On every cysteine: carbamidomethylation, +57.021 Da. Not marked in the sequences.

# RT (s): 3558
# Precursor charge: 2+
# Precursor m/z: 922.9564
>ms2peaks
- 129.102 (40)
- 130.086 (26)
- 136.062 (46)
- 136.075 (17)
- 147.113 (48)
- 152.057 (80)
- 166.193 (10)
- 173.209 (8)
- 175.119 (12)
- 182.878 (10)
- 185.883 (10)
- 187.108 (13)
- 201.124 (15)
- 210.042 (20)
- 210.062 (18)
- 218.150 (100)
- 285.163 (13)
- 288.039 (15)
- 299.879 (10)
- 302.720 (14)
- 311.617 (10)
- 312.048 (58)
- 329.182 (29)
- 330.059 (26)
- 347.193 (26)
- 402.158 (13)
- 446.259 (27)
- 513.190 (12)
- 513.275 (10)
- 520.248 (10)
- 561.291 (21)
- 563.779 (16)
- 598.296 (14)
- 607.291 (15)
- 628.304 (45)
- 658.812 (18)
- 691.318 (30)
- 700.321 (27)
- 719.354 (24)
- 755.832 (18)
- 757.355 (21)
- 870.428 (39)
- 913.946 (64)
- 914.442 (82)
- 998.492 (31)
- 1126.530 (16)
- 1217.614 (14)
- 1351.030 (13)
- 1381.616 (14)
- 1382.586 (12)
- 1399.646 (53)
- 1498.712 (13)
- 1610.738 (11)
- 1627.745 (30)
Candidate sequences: {"QREVDELQQSADVEAK": 0.99}
Modified residues: none
Monoisotopic mass: 1843.8912 Da
Matched intensity: 66%
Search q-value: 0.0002
From protein: MYOsin heavy chain structural genes (myo-5, Q21000)
Location: 1235-1250
Taxon: Caenorhabditis elegans
Residues the ladder does not order: Q1-R2, E3-V4
Ion assignments:
218.150 y(2)
914.442 prec-NH3^2
913.946 prec-H2O^2
1399.646 b(12)
147.113 y(1)
628.304 b(5)
129.102 y(1)-H2O
870.428 b(7)
998.492 b(8)
691.318 b(12)-H2O^2
1627.745 b(14)
329.182 y(3)-H2O
700.321 b(12)^2
446.259 y(4)
347.193 y(3)
130.086 y(1)-NH3
719.354 y(7)
561.291 y(5)
757.355 b(6)
563.779 b(9)^2
1126.530 b(9)
607.291 b(10)^2
201.124 y(2)-NH3
1217.614 y(11)
1381.616 b(12)-H2O
598.296 b(10)-H2O^2
1498.712 b(13)
285.163 b(2)
1610.738 b(14)-NH3
513.275 b(4)

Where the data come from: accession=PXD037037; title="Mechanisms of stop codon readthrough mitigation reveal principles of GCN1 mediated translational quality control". The study's record names Caenorhabditis elegans and Homo sapiens. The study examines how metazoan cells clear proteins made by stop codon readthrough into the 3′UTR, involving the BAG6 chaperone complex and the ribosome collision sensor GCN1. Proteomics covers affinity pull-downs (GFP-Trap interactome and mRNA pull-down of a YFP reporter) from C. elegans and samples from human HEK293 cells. Proteolysis was carried out with trypsin. Instrument: Q Exactive HF (fragmentation by HCD).